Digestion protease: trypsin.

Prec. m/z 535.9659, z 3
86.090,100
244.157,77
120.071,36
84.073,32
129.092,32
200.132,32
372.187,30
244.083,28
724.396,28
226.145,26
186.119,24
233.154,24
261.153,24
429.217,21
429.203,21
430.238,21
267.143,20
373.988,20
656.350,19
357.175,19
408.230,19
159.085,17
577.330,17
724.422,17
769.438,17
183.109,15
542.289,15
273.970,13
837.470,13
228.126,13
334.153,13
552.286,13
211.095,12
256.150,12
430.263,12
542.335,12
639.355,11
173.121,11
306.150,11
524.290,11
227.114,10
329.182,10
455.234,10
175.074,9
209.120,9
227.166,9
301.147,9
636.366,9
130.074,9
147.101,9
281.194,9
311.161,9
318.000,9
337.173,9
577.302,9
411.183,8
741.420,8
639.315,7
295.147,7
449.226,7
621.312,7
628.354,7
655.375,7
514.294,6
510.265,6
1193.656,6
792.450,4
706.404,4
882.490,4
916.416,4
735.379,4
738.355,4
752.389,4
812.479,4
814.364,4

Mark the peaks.
200.132 = a2, 228.126 = b2, 244.157 = y2, 267.143 = b3-H2O, 301.147 = internal GKN[Deamidated], 357.175 = internal N[Deamidated]GAI, 372.187 = internal KN[Deamidated]GA, 408.230 = internal LFF, 430.238 = y3, 510.265 = b5-H2O, 577.302 = y4, 639.315 = b7-NH3, 656.350 = b7, 724.396 = y5, 741.420 = a8, 752.389 = b8-NH3, 769.438 = b8, 837.470 = y6, 882.490 = b9, 1193.656 = y10

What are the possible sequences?
NLGKN[Deamidated]GAILFFWPK [strong]

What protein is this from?
Alkyl hydroperoxide reductase C (ahpC, P21762, Helicobacter pylori), residues 30 to 43.